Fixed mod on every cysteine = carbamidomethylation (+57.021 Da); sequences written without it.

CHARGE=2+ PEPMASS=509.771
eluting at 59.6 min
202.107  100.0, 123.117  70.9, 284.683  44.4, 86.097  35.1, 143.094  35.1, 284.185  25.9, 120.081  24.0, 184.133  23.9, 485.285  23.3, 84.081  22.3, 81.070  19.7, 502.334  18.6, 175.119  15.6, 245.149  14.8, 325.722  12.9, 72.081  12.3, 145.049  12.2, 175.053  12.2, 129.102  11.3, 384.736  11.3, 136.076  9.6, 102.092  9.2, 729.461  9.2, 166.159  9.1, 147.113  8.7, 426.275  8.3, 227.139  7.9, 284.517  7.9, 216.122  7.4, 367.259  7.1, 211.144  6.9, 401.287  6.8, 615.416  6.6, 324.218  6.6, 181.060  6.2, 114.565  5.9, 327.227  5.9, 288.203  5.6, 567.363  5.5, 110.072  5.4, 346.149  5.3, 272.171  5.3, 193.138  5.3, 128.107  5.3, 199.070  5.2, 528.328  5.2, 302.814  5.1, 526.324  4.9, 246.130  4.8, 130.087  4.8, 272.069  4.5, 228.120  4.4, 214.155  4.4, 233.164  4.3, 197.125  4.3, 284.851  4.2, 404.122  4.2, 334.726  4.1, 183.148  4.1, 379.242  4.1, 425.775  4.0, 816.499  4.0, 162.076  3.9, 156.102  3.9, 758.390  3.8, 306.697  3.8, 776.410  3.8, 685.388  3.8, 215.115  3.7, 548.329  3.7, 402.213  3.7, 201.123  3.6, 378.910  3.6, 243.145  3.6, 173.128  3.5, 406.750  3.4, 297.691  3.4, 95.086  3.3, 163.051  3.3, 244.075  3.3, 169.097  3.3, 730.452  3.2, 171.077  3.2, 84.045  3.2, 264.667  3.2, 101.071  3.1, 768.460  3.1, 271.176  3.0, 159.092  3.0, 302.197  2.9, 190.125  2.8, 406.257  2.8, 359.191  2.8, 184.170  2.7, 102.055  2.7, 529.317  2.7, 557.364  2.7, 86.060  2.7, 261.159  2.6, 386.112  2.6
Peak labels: y1 at 147.113, y2 at 261.159, y4 at 502.334, y5 at 615.416, b3 at 404.122, b6 at 758.390, y1-H2O at 129.102, y1-NH3 at 130.087, y2-H2O at 243.145, b3-H2O at 386.112, imm(Q-NH3) at 84.045, imm(K-NH3) at 84.081, imm(L/I) at 86.097, imm(Q) at 101.071
Likeliest peptide: CDQLIKNK
Estimated confidence: 85%
Modifications: only the fixed ones; Formula: C42H75N13O14S; Calculated monoisotopic mass: 1017.5277 Da; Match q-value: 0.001; Neutral mass: 1017.527 Da; Stretches of unproven order: C1-Q3, I5-K6

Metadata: The sample was obtained from Mus musculus. Sample details: strain: C57BL/6; material: jejunum enterocytes. Digest: trypsin. The spectra were recorded with HCD fragmentation.